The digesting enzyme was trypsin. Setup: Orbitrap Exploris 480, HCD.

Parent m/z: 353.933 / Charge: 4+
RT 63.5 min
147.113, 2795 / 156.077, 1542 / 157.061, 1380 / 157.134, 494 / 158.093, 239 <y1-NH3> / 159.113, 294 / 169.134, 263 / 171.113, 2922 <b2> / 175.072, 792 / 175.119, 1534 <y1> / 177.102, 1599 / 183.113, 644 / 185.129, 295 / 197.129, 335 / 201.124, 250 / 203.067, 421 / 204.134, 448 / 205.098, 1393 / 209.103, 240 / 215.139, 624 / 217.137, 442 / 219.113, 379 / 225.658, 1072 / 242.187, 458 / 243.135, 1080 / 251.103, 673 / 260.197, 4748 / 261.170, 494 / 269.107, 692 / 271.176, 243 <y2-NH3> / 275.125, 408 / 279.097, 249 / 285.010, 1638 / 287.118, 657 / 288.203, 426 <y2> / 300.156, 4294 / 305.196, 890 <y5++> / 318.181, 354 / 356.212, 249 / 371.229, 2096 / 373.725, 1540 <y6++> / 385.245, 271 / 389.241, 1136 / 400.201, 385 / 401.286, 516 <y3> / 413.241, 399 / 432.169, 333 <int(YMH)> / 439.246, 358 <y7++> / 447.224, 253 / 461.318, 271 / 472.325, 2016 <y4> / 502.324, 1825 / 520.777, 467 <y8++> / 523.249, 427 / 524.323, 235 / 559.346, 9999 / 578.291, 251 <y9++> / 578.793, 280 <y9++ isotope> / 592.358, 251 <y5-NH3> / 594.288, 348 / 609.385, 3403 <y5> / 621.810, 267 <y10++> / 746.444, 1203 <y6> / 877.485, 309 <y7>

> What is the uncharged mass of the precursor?
1411.703 Da, obtained as 4 × (m/z − 1.00728).

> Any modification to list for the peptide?
No modifications to list.

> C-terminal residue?
Arginine, i.e. R.

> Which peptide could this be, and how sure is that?
AVSDYMHHALLR
Match probability: 99%

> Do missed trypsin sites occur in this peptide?
Zero missed sites.

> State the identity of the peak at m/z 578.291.
You are looking at y9++ at m/z 578.291, which corresponds to the last 9 residues (DYMHHALLR), charge 2+.

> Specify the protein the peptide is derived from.
Kinesin-like protein (100144601, A0A8R2LUG1), residues 739 to 750; number of other genes with the same peptide: 1.

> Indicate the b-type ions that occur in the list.
b2.